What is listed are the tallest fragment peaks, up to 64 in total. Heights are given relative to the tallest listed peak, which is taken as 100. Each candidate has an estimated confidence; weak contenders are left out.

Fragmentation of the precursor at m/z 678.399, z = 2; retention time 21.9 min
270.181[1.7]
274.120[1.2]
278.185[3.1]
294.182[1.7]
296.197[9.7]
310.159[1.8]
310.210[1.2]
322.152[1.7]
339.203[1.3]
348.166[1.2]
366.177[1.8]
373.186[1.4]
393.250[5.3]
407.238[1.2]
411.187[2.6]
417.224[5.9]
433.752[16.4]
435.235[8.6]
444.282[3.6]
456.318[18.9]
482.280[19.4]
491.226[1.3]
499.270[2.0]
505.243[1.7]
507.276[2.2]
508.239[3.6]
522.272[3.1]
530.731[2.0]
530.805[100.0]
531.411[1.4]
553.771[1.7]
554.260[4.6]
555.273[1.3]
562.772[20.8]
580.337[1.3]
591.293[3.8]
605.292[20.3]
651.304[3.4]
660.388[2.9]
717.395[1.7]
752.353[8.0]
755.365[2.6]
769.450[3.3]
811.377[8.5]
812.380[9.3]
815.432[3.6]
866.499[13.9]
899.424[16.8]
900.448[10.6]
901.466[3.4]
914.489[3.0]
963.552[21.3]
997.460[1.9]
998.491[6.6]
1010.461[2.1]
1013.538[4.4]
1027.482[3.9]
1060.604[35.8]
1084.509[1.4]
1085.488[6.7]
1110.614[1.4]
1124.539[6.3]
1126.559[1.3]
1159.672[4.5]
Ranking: {"VPVPPPPTDPIVK": "almost certain"}
Mods: none; Calculated monoisotopic mass: 1354.7860 Da; Bond coverage: 7 of 12; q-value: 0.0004; Protein: Matrix-associated zinc metalloprotease FibA (fibA, Q8VQC8); Protein positions: 520-532; Termini: one end was not made by the enzyme
Peak identities:
270.181[1.7] "?"
274.120[1.2] "?"
278.185[3.1] "b3-H2O"
294.182[1.7] "internal PVP"
296.197[9.7] "b3"
310.159[1.8] "?"
310.210[1.2] "internal PIV"
322.152[1.7] "?"
339.203[1.3] "?"
348.166[1.2] "?"
366.177[1.8] "?"
373.186[1.4] "?"
393.250[5.3] "b4"
407.238[1.2] "?"
411.187[2.6] "internal PPTD"
417.224[5.9] "?"
433.752[16.4] "y8++"
435.235[8.6] "?"
444.282[3.6] "?"
456.318[18.9] "y4"
482.280[19.4] "y9++"
491.226[1.3] "?"
499.270[2.0] "?"
505.243[1.7] "?"
507.276[2.2] "?"
508.239[3.6] "internal PPPTD"
522.272[3.1] "?"
530.731[2.0] "?"
530.805[100.0] "y10++"
531.411[1.4] "?"
553.771[1.7] "?"
554.260[4.6] "?"
555.273[1.3] "?"
562.772[20.8] "?"
580.337[1.3] "y11++"
591.293[3.8] "?"
605.292[20.3] "internal PPPPTD"
651.304[3.4] "?"
660.388[2.9] "?"
717.395[1.7] "?"
752.353[8.0] "?"
755.365[2.6] "?"
769.450[3.3] "y7"
811.377[8.5] "?"
812.380[9.3] "?"
815.432[3.6] "?"
866.499[13.9] "y8"
899.424[16.8] "?"
900.448[10.6] "?"
901.466[3.4] "?"
914.489[3.0] "?"
963.552[21.3] "y9"
997.460[1.9] "?"
998.491[6.6] "?"
1010.461[2.1] "?"
1013.538[4.4] "?"
1027.482[3.9] "?"
1060.604[35.8] "y10"
1084.509[1.4] "?"
1085.488[6.7] "?"
1110.614[1.4] "b11"
1124.539[6.3] "?"
1126.559[1.3] "?"
1159.672[4.5] "y11"

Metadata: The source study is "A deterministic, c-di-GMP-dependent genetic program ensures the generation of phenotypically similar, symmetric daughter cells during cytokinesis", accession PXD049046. Species sampled: Myxococcus xanthus. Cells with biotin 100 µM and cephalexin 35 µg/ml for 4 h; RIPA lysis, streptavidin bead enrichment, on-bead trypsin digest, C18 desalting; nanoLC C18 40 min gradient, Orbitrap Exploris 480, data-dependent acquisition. The sample: material: cells; treatment: biotin 100 µM and cephalexin 35 µg/ml; time: 4 h; medium: 1% CTT liquid medium; extract: streptavidin enrichment of biotinylated proteins, on-bead tryptic digest. The protein sample was treated with trypsin for digestion. Acquisition: HCD on Orbitrap Exploris 480.